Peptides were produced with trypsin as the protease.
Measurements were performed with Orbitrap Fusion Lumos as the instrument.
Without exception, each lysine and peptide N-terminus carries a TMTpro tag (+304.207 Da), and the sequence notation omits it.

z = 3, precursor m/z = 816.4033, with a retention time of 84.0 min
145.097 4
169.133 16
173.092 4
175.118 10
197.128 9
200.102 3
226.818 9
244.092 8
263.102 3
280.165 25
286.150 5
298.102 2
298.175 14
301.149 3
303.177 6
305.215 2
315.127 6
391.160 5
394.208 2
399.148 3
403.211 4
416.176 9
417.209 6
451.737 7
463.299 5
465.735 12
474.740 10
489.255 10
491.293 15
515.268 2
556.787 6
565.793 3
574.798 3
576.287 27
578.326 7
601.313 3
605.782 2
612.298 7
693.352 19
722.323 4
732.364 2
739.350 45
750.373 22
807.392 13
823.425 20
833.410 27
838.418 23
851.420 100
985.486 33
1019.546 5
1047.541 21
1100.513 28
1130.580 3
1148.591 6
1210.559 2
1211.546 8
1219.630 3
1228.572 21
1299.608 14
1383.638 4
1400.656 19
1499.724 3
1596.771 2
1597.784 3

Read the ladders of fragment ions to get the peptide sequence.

In neutral form, the 3+ precursor at m/z 816.4033 has a mass of 2446.188 Da.

y-ion ladder, read starting at the C-terminus, from H2O plus a proton (19.018):
y1 175.118: +156.100 = R
y2 303.177: +128.059 = Q
y3 489.255: +186.078 = W
y4 576.287: +87.032 = S
y5 739.350: +163.063 = Y
y6 838.418: +99.068 = V
y7 985.486: +147.068 = F
y8 1100.513: +115.027 = D
y9 1228.572: +128.059 = Q
y10 1299.608: +71.036 = A
y11 1400.656: +101.048 = T
y12 1499.724: +99.068 = V
y13 1596.771: +97.047 = P
MH+ minus the last y ion: 850.42 = a stretch of undetermined residues

b fragments, read from the N-terminus, starting with one proton (1.007):
b1 491.293: +490.286 = W with the terminal +304.21
b2 578.326: +87.033 = S
b3 693.352: +115.026 = D
b4 750.373: +57.021 = G
b5 851.420: +101.047 = T
b7 1047.541: +196.121 = possibly P + V
b8 1148.591: +101.050 = T
b9 1219.630: +71.039 = A

Matched to WSDGTPVTAQDFVYSWQR, 2446.188 Da calc.

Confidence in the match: 99%
Fragment matches:
175.118,y1 +R
303.177,y2 +Q
489.255,y3 +W
576.287,y4 +S
739.350,y5 +Y
838.418,y6 +V
985.486,y7 +F
1100.513,y8 +D
1228.572,y9 +Q
1299.608,y10 +A
1400.656,y11 +T
1499.724,y12 +V
1596.771,y13 +P
491.293,b1 +W
578.326,b2 +S
693.352,b3 +D
750.373,b4 +G
851.420,b5 +T
1047.541,b7 +PV
1148.591,b8 +T
1219.630,b9 +A
286.150,y2-NH3
722.323,y5-NH3
1210.559,y9-H2O
1211.546,y9-NH3
605.782,y9-H2O++
1383.638,y11-NH3
732.364,b4-H2O
833.410,b5-H2O
1130.580,b8-H2O
463.299,a1
823.425,a5
1019.546,a7
145.097,internal-TA-CO
169.133,internal-PV-CO
173.092,internal-TA
197.128,internal-PV
200.102,internal-AQ
244.092,internal-QD
263.102,internal-DF
280.165,internal-TPV-H2O
298.175,internal-TPV
301.149,internal-TAQ
315.127,internal-AQD
391.160,internal-QDF
416.176,internal-TAQD
612.298,internal-PVTAQD
305.215,intact tag
1597.784,y13 isotope